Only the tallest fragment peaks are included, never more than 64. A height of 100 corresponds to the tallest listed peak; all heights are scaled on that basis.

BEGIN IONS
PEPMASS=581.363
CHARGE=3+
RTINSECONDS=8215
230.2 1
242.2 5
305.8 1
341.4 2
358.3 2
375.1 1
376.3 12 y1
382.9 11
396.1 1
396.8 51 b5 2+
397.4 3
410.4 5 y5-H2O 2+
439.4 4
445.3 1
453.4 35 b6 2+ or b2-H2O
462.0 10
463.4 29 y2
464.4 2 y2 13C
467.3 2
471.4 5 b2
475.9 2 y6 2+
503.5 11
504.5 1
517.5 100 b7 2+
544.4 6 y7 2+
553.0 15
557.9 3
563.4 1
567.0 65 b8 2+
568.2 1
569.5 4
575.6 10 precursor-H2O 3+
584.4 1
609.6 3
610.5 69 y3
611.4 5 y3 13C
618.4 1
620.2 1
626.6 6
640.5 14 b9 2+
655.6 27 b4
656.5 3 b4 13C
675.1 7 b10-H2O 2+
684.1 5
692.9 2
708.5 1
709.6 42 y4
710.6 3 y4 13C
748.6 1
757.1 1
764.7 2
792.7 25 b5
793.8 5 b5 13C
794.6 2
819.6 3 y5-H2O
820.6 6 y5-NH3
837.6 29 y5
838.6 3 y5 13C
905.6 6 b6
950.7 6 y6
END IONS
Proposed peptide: (tmt)-QLIAHLQVFSK(tmt) (99%)
Modifications: a TMT 6/10/11-plex tag on the N-terminus and a TMT 6/10/11-plex tag on K11
Formula: C76[13C]8H138N18[15N]2O19
Calculated mass: 1741.0656 Da
Bonds covered: 8 of 10
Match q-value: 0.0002
Protein: Small subunit processome component 20 homolog (UTP20, O75691)
Protein positions: 914-924
Taxon: Homo sapiens
Observed mass: 1741.067 Da

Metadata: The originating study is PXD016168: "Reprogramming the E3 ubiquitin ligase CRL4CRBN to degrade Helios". Organism: Homo sapiens. The sample: run type: fraction series; strain: Jurkat; material: cells; health: T-cell acute lymphoblastic leukemia cell line; time: 4 hours; tmt channels: vehicle (DMSO) x3, ALV1 1 µM, ALV2 1 µM; fraction: 18. Cleaved with trypsin. Acquired on Orbitrap Fusion Lumos with CID. Fragment tolerance: 0.5 m/z.